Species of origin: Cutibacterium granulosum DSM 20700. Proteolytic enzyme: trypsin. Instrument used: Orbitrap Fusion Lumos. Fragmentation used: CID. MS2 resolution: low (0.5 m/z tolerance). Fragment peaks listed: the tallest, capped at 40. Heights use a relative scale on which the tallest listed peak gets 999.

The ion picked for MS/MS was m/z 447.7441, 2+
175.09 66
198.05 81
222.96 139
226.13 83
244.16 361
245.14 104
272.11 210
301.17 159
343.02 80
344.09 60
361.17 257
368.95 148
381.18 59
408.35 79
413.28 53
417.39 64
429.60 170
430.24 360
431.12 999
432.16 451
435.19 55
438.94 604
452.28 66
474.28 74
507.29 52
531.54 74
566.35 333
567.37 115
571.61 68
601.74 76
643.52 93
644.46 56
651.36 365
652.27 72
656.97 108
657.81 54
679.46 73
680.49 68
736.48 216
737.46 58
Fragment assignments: y_2 +PK (244.16), y_3 +H (381.18), y_4 +A (452.28), y_5 +N (566.35), y_6 +L (679.46), y_7 +G (736.48), y_7^2 (368.95), b_7 (651.36), y_2-H2O (226.13), y_4-NH3 (435.19), b_3-H2O (198.05), a_4 (301.17), precursor-H2O^2 (438.94), y_5+i (567.37), b_7+i (652.27), y_7+i (737.46)
Peptide candidates:
1. GTGLNAHPK, probability 99%
Mods: none | Chemical formula: C38H63N13O12 | Mass error: +1.9 ppm | From protein: Fumarate hydratase class II (fumC, U1FE75) | Organism: Cutibacterium granulosum | Observed mass: 893.474 Da | Order not shown by the fragments: G1-T2, P8-K9